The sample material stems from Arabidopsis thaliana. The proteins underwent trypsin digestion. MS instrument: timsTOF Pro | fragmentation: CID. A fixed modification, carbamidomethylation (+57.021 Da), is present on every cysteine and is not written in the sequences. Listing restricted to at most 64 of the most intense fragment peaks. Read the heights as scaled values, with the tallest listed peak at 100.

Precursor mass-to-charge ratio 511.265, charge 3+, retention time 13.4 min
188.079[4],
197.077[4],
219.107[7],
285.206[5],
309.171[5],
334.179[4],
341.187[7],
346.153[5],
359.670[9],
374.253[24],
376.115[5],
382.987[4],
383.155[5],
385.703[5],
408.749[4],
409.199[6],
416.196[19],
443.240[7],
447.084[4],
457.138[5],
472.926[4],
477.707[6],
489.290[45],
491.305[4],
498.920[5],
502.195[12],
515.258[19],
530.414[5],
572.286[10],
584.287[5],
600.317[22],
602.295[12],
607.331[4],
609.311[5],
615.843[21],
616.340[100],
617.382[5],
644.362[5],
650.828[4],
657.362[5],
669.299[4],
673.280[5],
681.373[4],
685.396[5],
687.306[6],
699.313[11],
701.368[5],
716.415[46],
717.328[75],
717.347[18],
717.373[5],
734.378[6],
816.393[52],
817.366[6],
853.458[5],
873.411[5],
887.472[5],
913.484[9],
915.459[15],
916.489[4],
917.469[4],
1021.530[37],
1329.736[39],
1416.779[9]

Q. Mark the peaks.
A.
* 374.253 = y3 +AKR
* 489.290 = y4 +D
* 309.171 = y5++ +Q
* 716.415 = y6 +V
* 615.843 = y11++
* 1329.736 = y12 +V
* 1416.779 = y13 +S
* 472.926 = y13+++
* 515.258 = b5
* 602.295 = b6 +S
* 717.328 = b7 +D
* 816.393 = b8 +V
* 915.459 = b9 +V
* 285.206 = y2-H2O
* 600.317 = y5-NH3
* 913.484 = y8-NH3
* 607.331 = y11-NH3++
* 584.287 = b6-H2O
* 699.313 = b7-H2O
* 887.472 = a9
* 416.196 = GRSD internal

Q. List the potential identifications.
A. {"DSVGRSDVVQDAKR": "99%"}